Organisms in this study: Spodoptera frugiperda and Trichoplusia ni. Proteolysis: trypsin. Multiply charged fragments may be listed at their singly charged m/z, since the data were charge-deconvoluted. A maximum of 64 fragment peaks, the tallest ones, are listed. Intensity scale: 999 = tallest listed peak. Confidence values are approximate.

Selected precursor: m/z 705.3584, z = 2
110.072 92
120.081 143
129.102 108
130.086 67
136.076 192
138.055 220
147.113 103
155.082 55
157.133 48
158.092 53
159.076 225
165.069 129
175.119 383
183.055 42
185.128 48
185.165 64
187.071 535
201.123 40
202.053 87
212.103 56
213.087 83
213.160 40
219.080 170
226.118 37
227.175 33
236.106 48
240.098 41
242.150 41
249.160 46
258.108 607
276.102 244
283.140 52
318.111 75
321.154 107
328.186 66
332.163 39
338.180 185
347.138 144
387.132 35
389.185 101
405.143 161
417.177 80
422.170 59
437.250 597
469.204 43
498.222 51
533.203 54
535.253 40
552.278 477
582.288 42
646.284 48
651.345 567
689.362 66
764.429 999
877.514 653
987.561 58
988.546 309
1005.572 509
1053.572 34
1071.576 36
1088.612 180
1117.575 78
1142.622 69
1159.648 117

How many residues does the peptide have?
The peptide has 12 residues.

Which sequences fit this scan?
* DAAM(+15.99)QLLVDVYR (high, 99%)

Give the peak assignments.
175.119 = y1 +R, 338.180 = y2 +Y, 437.250 = y3 +V, 552.278 = y4 +D, 651.345 = y5 +V, 764.429 = y6 +L, 877.514 = y7 +L, 1005.572 = y8 +Q, 187.071 = b2 +DA, 258.108 = b3 +A, 405.143 = b4 +M(+15.99), 533.203 = b5 +Q, 646.284 = b6 +L, 158.092 = y1-NH3, 321.154 = y2-NH3, 535.253 = y4-NH3, 987.561 = y8-H2O, 988.546 = y8-NH3, 1088.612 = y9-CH4SO, 1159.648 = y10-CH4SO, 240.098 = b3-H2O, 387.132 = b4-H2O, 469.204 = b5-CH4SO, 582.288 = b6-CH4SO, 159.076 = a2, 185.165 = int LV-CO, 213.160 = int LV, 219.080 = int AM(+15.99), 227.175 = int LL, 242.150 = int QL, 276.102 = int M(+15.99)Q, 328.186 = int LVD, 347.138 = int AM(+15.99)Q, 389.185 = int M(+15.99)QL, 136.076 = Y immonium

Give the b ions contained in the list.
b2, b3, b4, b5 and b6.